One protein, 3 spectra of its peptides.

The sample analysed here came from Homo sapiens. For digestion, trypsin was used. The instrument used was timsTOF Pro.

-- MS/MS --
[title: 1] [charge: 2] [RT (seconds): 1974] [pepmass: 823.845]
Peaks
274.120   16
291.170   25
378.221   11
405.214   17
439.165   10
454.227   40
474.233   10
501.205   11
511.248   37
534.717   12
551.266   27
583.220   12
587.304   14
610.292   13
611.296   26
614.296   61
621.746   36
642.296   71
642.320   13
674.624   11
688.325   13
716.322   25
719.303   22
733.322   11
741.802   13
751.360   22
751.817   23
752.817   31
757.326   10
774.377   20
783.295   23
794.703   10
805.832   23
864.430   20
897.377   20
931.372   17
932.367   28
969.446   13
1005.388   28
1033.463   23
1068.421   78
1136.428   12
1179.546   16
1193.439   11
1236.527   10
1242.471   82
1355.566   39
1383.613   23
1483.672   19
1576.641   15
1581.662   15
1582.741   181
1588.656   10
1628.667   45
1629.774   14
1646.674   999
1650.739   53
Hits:
1) GSFIC[Propionamide]HC[Propionamide]DMGYSGK [almost certain]
Fragment annotation: 274.120 = b3-H2O, 291.170 = y3, 405.214 = b4, 439.165 = MGYS internal, 454.227 = y4, 511.248 = y5, 534.717 = y9++, 621.746 = y10++, 642.296 = y6, 688.325 = a6, 716.322 = b6, 751.817 = y12++, 757.326 = y7, 931.372 = y8, 1005.388 = b8, 1068.421 = y9, 1136.428 = b9, 1193.439 = b10, 1242.471 = y10, 1355.566 = y11, 1646.674 = precursor

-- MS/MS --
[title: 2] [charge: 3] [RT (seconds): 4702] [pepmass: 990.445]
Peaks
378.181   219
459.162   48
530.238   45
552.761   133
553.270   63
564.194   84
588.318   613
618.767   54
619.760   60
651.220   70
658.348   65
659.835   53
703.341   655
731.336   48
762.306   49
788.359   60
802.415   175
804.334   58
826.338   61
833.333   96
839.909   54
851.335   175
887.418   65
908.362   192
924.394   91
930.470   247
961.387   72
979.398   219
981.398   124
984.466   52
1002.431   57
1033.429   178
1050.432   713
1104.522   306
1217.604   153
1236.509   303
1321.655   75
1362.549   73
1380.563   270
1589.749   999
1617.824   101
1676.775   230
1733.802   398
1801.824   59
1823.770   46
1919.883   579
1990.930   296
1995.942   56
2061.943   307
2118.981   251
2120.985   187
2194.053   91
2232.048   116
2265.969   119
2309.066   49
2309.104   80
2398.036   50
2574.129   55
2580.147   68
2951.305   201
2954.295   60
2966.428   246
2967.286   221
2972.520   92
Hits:
1) SQC[Propionamide]C[Propionamide]SSLGAAWGSPC[Propionamide]TLC[Propionamide]QVDPIC[Propionamide]GK [almost certain]
Fragment annotation: 378.181 = y3, 552.761 = y9++, 564.194 = b4, 588.318 = y5, 651.220 = b5, 659.835 = y11++, 703.341 = y6, 802.415 = y7, 833.333 = b7-H2O, 851.335 = b7, 908.362 = b8, 930.470 = y8, 961.387 = b9-H2O, 979.398 = b9, 1050.432 = b10, 1104.522 = y9, 1217.604 = y10, 1236.509 = b11, 1362.549 = b13-H2O, 1380.563 = b13, 1589.749 = y13, 1676.775 = y14, 1733.802 = y15, 1919.883 = y16, 1990.930 = y17, 2061.943 = y18, 2118.981 = y19, 2232.048 = y20, 2574.129 = b23-H2O, 2580.147 = y23

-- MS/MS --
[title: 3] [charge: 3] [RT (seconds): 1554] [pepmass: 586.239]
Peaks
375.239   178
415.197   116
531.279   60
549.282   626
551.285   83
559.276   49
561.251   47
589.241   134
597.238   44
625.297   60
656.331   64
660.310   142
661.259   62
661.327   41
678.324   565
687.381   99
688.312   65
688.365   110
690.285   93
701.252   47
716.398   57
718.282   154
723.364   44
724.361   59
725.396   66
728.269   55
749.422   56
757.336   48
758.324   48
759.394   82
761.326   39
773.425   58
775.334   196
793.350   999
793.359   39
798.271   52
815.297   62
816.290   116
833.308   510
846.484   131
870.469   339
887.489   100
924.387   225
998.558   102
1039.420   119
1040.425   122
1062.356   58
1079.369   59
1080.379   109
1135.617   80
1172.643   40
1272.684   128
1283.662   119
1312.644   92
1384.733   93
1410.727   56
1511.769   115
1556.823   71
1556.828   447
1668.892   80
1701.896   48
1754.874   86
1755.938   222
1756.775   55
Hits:
1) DGKNC[Propionamide]EDMDEC[Propionamide]SIR [almost certain]
Fragment annotation: 375.239 = y3, 415.197 = b4, 531.279 = y4-H2O, 549.282 = y4, 589.241 = b5, 660.310 = y5-H2O, 678.324 = y5, 690.285 = a6, 701.252 = b6-NH3, 718.282 = b6, 775.334 = y6-H2O, 793.350 = y6, 815.297 = b7-H2O, 816.290 = b7-NH3, 833.308 = b7, 924.387 = y7, 1039.420 = y8, 1040.425 = y8 iso1, 1062.356 = b9-NH3, 1079.369 = b9

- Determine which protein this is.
  Fibrillin-1 (FBN1, P35555).